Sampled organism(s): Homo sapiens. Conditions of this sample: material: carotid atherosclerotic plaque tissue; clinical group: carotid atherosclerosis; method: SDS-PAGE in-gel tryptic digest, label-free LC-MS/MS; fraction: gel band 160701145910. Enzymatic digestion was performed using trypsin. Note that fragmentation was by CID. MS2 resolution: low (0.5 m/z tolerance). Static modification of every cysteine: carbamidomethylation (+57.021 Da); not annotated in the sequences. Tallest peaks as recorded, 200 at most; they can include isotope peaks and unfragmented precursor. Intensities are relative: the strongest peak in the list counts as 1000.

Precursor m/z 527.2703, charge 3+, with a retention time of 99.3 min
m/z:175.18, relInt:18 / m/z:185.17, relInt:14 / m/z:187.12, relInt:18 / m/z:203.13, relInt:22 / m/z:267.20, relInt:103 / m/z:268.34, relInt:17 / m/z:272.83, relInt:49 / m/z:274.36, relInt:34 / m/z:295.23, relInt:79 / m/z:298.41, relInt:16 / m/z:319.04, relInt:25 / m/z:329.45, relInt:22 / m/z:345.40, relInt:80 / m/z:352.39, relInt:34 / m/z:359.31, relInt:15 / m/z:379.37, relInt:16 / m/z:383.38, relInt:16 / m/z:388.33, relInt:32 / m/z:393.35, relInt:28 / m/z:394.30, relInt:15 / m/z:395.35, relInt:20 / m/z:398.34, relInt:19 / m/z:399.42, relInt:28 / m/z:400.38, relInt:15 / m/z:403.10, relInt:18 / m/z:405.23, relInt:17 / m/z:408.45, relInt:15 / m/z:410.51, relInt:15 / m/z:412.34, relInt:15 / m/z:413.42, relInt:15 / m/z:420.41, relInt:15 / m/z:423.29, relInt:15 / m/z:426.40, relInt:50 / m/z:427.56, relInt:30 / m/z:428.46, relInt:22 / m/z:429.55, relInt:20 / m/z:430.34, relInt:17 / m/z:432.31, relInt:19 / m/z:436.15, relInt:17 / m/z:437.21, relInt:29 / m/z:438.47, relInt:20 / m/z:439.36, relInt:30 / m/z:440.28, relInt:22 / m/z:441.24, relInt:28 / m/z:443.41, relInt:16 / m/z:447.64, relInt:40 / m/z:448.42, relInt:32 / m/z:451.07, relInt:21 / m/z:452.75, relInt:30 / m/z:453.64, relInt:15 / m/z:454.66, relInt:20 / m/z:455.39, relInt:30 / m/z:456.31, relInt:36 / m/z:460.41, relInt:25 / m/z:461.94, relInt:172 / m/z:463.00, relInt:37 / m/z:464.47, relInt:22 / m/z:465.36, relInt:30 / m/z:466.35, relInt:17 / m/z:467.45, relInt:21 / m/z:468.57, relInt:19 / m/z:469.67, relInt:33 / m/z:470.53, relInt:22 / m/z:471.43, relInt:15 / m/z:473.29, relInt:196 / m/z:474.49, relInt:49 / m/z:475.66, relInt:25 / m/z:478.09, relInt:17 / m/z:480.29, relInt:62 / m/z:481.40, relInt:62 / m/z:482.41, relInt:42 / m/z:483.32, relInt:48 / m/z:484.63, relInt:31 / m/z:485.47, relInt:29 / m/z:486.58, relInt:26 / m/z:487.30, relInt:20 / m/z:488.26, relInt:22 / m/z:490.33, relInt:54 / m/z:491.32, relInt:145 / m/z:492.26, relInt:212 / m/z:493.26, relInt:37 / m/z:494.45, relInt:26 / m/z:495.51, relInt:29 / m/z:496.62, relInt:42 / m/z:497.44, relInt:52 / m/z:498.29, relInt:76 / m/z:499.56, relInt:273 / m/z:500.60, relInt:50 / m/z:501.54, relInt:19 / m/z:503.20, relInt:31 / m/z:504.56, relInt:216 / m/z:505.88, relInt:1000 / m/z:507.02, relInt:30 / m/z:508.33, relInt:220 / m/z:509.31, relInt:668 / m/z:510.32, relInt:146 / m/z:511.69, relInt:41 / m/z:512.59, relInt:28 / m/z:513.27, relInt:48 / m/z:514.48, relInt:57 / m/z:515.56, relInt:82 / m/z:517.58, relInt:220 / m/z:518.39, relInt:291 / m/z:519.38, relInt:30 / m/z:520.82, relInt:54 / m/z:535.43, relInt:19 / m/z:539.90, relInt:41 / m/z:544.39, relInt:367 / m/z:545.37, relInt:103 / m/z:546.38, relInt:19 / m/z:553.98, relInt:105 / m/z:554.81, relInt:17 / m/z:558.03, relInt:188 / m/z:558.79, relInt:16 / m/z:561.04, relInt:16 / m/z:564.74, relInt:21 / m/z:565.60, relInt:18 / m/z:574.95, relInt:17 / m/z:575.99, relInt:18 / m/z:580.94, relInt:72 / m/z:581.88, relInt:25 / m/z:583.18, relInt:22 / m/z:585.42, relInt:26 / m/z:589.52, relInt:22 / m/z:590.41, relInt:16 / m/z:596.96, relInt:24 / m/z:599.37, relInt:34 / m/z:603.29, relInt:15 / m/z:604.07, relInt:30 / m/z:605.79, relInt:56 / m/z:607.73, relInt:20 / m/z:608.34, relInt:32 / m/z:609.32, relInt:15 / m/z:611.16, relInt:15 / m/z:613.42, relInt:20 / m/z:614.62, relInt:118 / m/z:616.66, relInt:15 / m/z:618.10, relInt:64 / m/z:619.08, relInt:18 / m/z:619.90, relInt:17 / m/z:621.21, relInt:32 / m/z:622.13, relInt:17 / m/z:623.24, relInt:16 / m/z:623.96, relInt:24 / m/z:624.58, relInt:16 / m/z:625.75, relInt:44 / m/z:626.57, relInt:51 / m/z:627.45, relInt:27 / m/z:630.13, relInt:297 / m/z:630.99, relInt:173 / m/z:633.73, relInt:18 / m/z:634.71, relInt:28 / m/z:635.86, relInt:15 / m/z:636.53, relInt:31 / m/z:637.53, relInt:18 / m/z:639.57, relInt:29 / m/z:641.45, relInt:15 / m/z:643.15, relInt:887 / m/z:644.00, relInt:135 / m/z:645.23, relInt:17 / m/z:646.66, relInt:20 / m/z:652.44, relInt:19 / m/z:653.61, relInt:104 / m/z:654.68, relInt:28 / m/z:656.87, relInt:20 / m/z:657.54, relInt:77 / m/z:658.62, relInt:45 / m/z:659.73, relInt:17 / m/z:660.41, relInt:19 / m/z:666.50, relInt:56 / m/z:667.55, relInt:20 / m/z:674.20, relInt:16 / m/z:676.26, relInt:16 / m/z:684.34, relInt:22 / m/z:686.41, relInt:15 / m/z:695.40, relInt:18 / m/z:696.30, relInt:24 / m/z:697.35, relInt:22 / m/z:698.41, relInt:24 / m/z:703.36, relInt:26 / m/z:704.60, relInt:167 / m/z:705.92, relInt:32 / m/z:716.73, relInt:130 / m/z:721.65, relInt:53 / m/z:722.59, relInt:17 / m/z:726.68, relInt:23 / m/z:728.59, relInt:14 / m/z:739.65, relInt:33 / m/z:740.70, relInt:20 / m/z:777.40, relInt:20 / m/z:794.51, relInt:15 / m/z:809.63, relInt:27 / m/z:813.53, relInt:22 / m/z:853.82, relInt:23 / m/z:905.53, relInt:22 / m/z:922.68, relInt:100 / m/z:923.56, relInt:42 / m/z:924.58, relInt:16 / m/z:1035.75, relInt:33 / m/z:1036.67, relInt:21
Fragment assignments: y3 345.40, y4 473.29, y5 544.39, y10++ 558.03, y11++ 614.62, y12++ 643.15, y13++ 716.73, b8++ 461.94, b9++ 518.39, b10++ 553.98, b12++ 653.61, y9-H2O++ 491.32, b9-H2O++ 509.31, a2 267.20, y5 iso1 545.37
Leading candidate: M(+15.99)FGIDRDAIAQAVR as its M+1 isotope 55%; or M(+15.99)FGIDRDAIAQ(+0.98)AVR 5%